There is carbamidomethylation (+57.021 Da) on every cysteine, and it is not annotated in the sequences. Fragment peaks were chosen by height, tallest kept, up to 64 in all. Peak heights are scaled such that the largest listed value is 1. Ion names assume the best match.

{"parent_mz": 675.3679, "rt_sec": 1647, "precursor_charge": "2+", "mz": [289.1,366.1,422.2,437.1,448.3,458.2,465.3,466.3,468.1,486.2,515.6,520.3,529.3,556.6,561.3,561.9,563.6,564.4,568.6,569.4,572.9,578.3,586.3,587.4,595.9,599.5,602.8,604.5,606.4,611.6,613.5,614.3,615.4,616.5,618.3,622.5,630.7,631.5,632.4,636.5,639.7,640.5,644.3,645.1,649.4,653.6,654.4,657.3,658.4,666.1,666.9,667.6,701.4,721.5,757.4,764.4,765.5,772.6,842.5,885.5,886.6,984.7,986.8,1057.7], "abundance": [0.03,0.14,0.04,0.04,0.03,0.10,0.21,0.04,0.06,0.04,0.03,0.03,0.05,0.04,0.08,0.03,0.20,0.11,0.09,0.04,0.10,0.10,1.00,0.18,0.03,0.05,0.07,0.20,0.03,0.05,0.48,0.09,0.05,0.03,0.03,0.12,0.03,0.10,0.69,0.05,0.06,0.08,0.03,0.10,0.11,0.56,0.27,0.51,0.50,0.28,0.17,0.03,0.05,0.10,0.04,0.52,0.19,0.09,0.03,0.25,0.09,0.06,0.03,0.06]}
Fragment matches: y5 = 586.3 | y6 +D = 701.4 | y7 +A = 772.6 | y8 +I = 885.5 | y9 +V = 984.7 | b3 +[+43.0058]-GQH = 366.1 | b4 +V = 465.3 | b5 +I = 578.3 | b6 +A = 649.4 | b7 +D = 764.4 | y5-NH3 = 569.4 | b4-NH3 = 448.3 | b5-NH3 = 561.3 | b4 isotope = 466.3 | y5 isotope = 587.4 | b7 isotope = 765.5 | y8 isotope = 886.6
ID: [+43.0058]-GQHVIADPSVRK
Conf.: 85%
Next best: n/a
Modifications: carbamylation on the N-terminus | Molecular formula: C57H96N20O18 | Calculated mass: 1348.7211 Da | Intensity explained: 35% | Cleavages seen: 5 of 11 | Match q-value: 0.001 | Protein match: Glycine--tRNA ligase beta subunit (glyS, P54381) | Residues: 209-220 | Stretches of unproven order: G1-H3, P8-K12

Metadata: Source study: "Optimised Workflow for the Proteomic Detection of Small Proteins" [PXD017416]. Species sampled: Bacillus subtilis subsp. subtilis str. 168. Conditions of this sample: strain: 168 trp+; material: cells; extract: Lys-C digest; method: LTQ Orbitrap Elite, CID. Fragmentation technique: CID. Expect fragment mass errors of up to 0.5 m/z.